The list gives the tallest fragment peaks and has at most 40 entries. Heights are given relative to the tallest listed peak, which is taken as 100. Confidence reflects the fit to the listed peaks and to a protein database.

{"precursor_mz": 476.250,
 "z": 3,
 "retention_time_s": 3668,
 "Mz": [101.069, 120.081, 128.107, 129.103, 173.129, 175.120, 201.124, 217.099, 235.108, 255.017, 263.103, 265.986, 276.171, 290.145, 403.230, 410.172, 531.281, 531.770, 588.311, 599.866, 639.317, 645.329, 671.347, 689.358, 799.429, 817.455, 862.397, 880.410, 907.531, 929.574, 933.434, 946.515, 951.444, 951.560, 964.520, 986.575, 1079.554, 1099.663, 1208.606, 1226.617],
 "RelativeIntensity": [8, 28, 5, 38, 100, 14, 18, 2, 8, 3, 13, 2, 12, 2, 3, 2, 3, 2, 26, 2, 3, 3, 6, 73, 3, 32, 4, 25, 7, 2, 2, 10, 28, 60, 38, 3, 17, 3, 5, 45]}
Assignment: TVFDFKTGQIDR (99%)
Mods: none | Molecular formula: C64H99N17O20 | Intensity explained: 69% | Backbone bonds with an ion: 9 of 11 | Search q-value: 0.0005 | Neutral mass: 1425.728 Da | Stretches of unproven order: T1-V2, G8-Q9
Peak annotations: 173.129 (a2), 689.358 (y6), 1226.617 (y10), 964.520 (y8), 817.455 (y7), 120.081 (imm(F)), 588.311 (y5), 201.124 (b2), 1079.554 (y9), 175.120 (y1), 263.103 (internal-FD), 276.171 (internal-FK), 946.515 (y8-H2O), 235.108 (internal-FD-CO), 671.347 (y6-H2O), 1208.606 (y10-H2O), 403.230 (y3), 531.770 (y9-NH3++), 290.145 (y2), 410.172 (internal-FDF)

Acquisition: Biological source: Homo sapiens. A protease was not used on the sample before the peptides were measured. What were the spectra measured on? orbitrap.